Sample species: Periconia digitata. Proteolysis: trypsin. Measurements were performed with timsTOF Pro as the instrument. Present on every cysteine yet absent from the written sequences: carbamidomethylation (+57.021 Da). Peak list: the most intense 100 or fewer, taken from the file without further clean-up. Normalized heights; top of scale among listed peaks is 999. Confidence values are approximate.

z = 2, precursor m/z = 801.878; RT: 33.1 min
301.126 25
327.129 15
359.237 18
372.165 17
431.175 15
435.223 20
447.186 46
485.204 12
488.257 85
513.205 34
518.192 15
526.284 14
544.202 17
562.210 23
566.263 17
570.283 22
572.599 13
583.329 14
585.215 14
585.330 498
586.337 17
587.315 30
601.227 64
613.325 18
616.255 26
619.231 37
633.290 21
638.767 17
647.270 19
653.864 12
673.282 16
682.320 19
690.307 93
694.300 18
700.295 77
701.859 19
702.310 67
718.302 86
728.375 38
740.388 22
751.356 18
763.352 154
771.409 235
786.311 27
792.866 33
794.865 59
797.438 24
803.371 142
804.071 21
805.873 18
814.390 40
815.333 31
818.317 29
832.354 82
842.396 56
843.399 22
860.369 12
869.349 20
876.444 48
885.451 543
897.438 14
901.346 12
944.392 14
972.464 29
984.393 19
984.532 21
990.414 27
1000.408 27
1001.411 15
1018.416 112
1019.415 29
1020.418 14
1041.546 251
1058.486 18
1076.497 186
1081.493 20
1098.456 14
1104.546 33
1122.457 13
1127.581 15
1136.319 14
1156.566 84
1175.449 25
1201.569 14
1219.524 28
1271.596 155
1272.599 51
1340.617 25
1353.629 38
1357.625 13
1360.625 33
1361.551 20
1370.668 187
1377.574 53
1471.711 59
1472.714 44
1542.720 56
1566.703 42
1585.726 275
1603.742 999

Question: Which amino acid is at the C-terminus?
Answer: R, that is, arginine.

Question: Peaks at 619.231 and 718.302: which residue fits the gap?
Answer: The interval measures 99.071 and matches valine (V), residue mass 99.068.

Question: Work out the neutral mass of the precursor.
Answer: By the relation M = (m/z − 1.00728) × 2, M is 1601.741 Da.

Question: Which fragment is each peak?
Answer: 359.237 -> y3 +LAR; 585.330 -> y5 +PE; 771.409 -> y6 +W; 885.451 -> y7 +N; 984.532 -> y8 +V; 1041.546 -> y9 +G; 1156.566 -> y10 +D; 1271.596 -> y11 +D; 1370.668 -> y12 +V; 1471.711 -> y13 +T; 447.186 -> b4; 562.210 -> b5 +D; 619.231 -> b6 +G; 718.302 -> b7 +V; 832.354 -> b8 +N; 1018.416 -> b9 +W; 1357.625 -> b12 +PEL; 570.283 -> y10-NH3++; 1353.629 -> y12-NH3; 544.202 -> b5-H2O; 601.227 -> b6-H2O; 700.295 -> b7-H2O; 815.333 -> b8-NH3; 1000.408 -> b9-H2O; 1098.456 -> b10-NH3; 690.307 -> a7; 792.866 -> p-H2O++; 301.126 -> internal NW; 431.175 -> internal TVDD; 586.337 -> y5 13C; 1001.411 -> b9-H2O 13C; 1019.415 -> b9 13C; 1020.418 -> b9 13C2; 1272.599 -> y11 13C; 1472.714 -> y13 13C

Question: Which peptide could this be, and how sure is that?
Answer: MTVDDGVNWPELAR
Reliability: 99%
Runners-up: none

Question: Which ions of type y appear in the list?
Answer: y3, y5, y6, y7, y8, y9, y10, y11, y12 and y13.

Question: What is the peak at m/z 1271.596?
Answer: m/z: 1271.596 | Ion: y11 | Description: the last 11 residues (DDGVNWPELAR), charge 1+

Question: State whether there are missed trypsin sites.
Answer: It has none.

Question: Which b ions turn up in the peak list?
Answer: b4, b5, b6, b7, b8, b9 and b12.